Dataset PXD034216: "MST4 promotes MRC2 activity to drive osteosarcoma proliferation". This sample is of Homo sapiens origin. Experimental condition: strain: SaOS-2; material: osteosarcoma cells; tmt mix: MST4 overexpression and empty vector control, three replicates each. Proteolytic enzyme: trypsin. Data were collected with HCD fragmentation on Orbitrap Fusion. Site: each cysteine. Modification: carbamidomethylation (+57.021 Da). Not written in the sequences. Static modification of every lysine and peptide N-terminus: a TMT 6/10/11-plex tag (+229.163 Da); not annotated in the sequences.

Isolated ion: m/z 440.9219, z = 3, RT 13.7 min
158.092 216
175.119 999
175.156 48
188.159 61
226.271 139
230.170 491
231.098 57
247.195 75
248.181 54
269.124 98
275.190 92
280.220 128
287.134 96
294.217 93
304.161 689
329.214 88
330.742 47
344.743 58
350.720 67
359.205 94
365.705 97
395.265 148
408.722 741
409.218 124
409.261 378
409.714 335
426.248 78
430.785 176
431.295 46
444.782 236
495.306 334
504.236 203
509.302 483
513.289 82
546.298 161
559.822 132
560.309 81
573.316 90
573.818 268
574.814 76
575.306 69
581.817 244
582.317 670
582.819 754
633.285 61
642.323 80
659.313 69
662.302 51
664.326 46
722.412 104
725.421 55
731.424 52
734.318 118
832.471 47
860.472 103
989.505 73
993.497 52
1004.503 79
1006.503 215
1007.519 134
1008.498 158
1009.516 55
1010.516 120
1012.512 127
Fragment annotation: 175.119 (y1 +R); 304.161 (y2 +E); 504.236 (y4 +AE); 633.285 (y5 +E); 734.318 (y6 +T); 294.217 (b1(2+) +K); 344.743 (b2(2+) +T); 409.261 (b3(2+) +E); 444.782 (b4(2+) +A); 509.302 (b5(2+) +E); 573.818 (b6(2+) +E); 158.092 (y1-NH3); 287.134 (y2-NH3); 230.170 (tag ion)
Ranking: {"KTEAEER": "99%"}
Modified residues: only the fixed ones; Chemical formula: C50[13C]8H99N13[15N]2O19; Precursor mass error: -0.9 ppm; Matched intensity: 38%; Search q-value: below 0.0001; Species: Homo sapiens; Stretches of unproven order: none